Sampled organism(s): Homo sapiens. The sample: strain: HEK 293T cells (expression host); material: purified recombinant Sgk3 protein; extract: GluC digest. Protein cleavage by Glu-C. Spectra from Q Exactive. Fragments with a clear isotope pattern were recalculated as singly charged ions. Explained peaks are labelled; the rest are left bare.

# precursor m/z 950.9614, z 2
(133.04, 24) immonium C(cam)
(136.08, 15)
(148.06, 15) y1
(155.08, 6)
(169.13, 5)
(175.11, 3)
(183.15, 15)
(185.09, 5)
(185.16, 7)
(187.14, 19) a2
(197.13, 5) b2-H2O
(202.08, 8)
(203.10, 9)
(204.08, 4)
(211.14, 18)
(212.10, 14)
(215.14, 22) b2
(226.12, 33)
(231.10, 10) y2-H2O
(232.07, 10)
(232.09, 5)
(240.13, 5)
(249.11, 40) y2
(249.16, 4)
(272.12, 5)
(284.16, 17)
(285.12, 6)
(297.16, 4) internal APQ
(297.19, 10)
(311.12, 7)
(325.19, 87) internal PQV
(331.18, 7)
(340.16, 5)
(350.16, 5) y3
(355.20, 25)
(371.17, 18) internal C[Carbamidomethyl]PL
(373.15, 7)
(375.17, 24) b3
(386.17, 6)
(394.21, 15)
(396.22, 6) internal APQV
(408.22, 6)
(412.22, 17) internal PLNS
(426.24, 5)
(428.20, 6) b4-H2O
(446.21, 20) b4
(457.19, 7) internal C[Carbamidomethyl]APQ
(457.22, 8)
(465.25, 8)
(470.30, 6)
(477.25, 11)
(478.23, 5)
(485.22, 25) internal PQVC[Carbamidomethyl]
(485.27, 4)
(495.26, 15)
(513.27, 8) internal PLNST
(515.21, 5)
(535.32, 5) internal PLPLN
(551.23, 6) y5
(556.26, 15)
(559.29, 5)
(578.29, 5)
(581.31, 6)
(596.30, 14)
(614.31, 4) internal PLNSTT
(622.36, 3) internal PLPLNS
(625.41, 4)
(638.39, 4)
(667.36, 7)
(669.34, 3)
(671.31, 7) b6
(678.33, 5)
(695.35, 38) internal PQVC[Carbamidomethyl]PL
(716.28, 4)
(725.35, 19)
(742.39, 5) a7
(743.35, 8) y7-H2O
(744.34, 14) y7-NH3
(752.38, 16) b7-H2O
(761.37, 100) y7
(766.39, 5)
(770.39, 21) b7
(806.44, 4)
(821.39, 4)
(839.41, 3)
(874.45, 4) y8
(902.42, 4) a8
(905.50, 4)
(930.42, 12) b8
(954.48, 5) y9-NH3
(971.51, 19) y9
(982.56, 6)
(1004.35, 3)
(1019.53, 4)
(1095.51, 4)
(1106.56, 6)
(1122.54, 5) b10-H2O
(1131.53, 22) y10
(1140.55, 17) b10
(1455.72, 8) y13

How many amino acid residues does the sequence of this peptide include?
Peptide length = 17 residues.

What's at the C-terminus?
Glutamate (E)

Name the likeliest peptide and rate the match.
TLC[Carbamidomethyl]APQVC[Carbamidomethyl]PLPLNSTTE, confident